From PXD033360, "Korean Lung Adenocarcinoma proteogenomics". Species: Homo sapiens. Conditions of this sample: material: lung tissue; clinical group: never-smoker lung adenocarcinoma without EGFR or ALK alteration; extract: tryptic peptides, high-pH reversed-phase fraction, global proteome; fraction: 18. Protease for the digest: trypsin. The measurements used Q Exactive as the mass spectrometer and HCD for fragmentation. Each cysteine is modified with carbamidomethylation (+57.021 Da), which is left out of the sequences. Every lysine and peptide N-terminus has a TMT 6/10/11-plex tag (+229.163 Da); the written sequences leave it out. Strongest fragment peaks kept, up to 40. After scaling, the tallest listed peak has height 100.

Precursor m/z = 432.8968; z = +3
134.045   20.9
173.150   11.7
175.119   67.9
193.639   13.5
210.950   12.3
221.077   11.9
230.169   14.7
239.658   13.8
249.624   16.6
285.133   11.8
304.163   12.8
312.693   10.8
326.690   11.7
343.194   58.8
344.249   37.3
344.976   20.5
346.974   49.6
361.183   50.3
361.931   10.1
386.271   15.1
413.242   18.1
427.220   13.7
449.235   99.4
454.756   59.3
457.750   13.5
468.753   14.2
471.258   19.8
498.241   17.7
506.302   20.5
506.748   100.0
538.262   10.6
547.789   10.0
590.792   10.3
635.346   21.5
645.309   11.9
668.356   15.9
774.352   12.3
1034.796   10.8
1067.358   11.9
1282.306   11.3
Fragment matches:
175.119	y1 +R
304.163	y2 +E
361.183	y3 +G
498.241	y4 +H
249.624	y4^2+
645.309	y5 +F
774.352	y6 +E
386.271	b1 +R
193.639	b1^2+
326.690	b3^2+ +HE
468.753	b5^2+ +FH
506.302	b2-NH3
635.346	b3-NH3
427.220	precursor-NH3^3+
230.169	cleaved tag
Potential peptides: {"RHEFHGER": "99%"}
Mods: only the fixed ones
Molecular formula: C53[13C]4H86N19[15N]O15
Bonds covered: 7 of 7
Protein's organism: Homo sapiens
Order taken from the database: none